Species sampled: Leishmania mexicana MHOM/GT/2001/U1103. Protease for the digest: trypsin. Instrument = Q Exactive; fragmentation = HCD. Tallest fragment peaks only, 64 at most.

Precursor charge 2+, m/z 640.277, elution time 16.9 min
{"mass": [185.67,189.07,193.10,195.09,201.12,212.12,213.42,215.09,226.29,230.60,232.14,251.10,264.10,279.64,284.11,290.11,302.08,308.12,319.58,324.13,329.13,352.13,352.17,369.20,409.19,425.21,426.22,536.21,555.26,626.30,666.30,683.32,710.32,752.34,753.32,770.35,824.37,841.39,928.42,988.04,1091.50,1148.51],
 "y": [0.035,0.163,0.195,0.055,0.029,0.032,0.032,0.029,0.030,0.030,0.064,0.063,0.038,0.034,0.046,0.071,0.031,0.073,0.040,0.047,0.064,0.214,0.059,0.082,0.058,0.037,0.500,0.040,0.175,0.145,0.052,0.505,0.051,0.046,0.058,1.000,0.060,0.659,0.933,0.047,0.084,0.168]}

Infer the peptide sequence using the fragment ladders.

At charge 2+, a precursor m/z of 640.277 gives a neutral mass of 1278.539 Da.

y ions: C-terminus first, starting mass water plus a proton (19.018):
y2 232.14: +213.12 = tentatively G + R, or N + V, order unknown
y3 369.20: +137.06 = H
y4 426.22: +57.02 = G
y5 555.26: +129.04 = E
y6 626.30: +71.04 = A
y7 683.32: +57.02 = G
y8 770.35: +87.03 = S
y9 841.39: +71.04 = A
y10 928.42: +87.03 = S
y12 1148.51: +220.09 = tentatively G + Y, order unknown
From the final y ion to the full peptide (MH+): 131.04 = M

b series, read from the N-terminus, beginning at a proton (1.007):
b2 189.07: +188.06 = tentatively G + M, or S + T, order unknown
b3 352.13: +163.06 = Y

From b 189.07, y 1148.51 and the neutral mass: 57.03 = G

Putting the steps together: MGYSASGAEGH(213.12 Da). This is not a full sequence.

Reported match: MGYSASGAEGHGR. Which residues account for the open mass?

213.12: GR, 213.123 by calculation
Peptide mass: 1278.541 Da (calculated).

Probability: 0.99
Assignments: b2 = 189.07; internal GH = 195.09; y2 = 232.14; internal YS = 251.10; internal GYS-H2O = 290.11; internal GYS = 308.12; a3 = 324.13; b3 = 352.13; y3-NH3 = 352.17; y3 = 369.20; y4-NH3 = 409.19; y4 = 426.22; y5 = 555.26; y6 = 626.30; y7 = 683.32; y8-H2O = 752.34; y8-NH3 = 753.32; y8 = 770.35; y9-NH3 = 824.37; y9 = 841.39; y10 = 928.42; y12 = 1148.51